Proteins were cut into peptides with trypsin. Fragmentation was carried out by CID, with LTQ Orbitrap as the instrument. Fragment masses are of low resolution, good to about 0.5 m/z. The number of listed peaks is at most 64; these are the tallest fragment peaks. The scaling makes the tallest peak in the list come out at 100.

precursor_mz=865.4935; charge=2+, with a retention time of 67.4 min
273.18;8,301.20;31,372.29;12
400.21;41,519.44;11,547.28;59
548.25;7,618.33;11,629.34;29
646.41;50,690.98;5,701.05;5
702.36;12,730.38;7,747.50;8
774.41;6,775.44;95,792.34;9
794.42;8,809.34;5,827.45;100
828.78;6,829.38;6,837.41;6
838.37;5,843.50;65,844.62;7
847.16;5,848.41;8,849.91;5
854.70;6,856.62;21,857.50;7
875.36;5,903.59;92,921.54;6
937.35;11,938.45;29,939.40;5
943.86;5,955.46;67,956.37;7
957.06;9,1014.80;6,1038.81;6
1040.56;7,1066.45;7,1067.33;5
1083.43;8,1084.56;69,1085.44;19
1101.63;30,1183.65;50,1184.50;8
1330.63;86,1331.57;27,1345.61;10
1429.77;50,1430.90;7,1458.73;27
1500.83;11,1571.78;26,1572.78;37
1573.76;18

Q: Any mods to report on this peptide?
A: Yes: a TMT 6/10/11-plex tag on the N-terminus.

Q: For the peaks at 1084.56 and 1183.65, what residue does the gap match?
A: Subtraction gives 99.09, which matches the residue mass of valine (V) (99.07).

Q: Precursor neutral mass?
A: 1728.972 Da [(m/z − 1.00728) × 2].

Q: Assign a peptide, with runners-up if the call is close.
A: [TMT6plex]-AVFVEQPTPFLPR, 0.99

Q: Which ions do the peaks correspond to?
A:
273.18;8 [a1],301.20;31 [b1],372.29;12 [a2]
400.21;41 [b2],519.44;11 [a3],547.28;59 [b3]
548.25;7 [b3 13C],618.33;11 [a4],629.34;29 [y5]
646.41;50 [b4],690.98;5 [unassigned],701.05;5 [unassigned]
702.36;12 [unassigned],730.38;7 [y6],747.50;8 [a5]
774.41;6 [unassigned],775.44;95 [b5],792.34;9 [unassigned]
794.42;8 [unassigned],809.34;5 [unassigned],827.45;100 [y7]
828.78;6 [unassigned],829.38;6 [unassigned],837.41;6 [unassigned]
838.37;5 [unassigned],843.50;65 [unassigned],844.62;7 [unassigned]
847.16;5 [unassigned],848.41;8 [unassigned],849.91;5 [unassigned]
854.70;6 [unassigned],856.62;21 [prec-H2O^2],857.50;7 [unassigned]
875.36;5 [unassigned],903.59;92 [b6],921.54;6 [unassigned]
937.35;11 [unassigned],938.45;29 [y8-NH3],939.40;5 [y8-NH3 13C]
943.86;5 [unassigned],955.46;67 [y8],956.37;7 [y8 13C]
957.06;9 [unassigned],1014.80;6 [unassigned],1038.81;6 [unassigned]
1040.56;7 [unassigned],1066.45;7 [y9-H2O],1067.33;5 [y9-H2O 13C]
1083.43;8 [unassigned],1084.56;69 [y9],1085.44;19 [y9 13C]
1101.63;30 [b8],1183.65;50 [y10],1184.50;8 [y10 13C]
1330.63;86 [y11],1331.57;27 [y11 13C],1345.61;10 [b10]
1429.77;50 [y12],1430.90;7 [unassigned],1458.73;27 [b11]
1500.83;11 [unassigned],1571.78;26 [unassigned],1572.78;37 [unassigned]
1573.76;18 [unassigned]